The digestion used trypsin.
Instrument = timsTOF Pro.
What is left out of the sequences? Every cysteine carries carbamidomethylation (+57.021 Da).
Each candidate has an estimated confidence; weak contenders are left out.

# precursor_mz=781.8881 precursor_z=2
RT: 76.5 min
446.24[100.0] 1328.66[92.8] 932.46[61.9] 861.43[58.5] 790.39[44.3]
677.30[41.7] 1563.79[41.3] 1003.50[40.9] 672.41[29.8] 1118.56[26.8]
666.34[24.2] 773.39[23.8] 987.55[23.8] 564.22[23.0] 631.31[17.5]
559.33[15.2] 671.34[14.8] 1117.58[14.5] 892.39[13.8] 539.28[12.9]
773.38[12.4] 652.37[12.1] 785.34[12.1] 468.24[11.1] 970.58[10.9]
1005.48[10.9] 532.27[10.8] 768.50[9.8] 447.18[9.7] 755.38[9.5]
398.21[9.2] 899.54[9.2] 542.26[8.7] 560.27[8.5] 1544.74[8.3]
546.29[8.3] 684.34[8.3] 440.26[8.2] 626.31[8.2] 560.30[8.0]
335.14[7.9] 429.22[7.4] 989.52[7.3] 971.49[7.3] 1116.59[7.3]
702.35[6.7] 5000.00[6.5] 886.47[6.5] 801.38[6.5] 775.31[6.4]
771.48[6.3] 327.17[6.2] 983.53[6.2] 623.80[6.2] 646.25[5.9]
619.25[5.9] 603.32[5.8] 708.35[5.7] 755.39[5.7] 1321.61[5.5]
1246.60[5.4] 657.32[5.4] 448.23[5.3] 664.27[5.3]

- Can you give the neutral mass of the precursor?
  First m/z − 1.00728, then × 2: 1561.762 Da.

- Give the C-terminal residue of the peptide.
  It is arginine (R).

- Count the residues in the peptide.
  14 residues long.

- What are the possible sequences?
  FSPDLAAALLNDCR
Match probability: 99%
Lower-ranked matches: none

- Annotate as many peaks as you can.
  335.14 y2, 447.18 b4, 468.24 internal PDLAA, 539.28 internal PDLAAA, 542.26 b5-H2O, 560.27 b5, 564.22 y4, 631.31 b6, 677.30 y5, 684.34 b7-H2O, 702.35 b7, 708.35 y13++, 755.38 b8-H2O, 773.38 precursor-NH3++, 773.39 b8, 790.39 y6, 861.43 y7, 886.47 b9, 932.46 y8, 1003.50 y9, 1116.59 y10, 1328.66 y12
Probable co-eluting peptide: FGLEGCEVLIPAMK/2 at m/z 782.40, with 446.24 y4, 559.33 y5, 664.27 b6, 672.41 y6, 771.48 y7, 892.39 b8, 1117.58 y10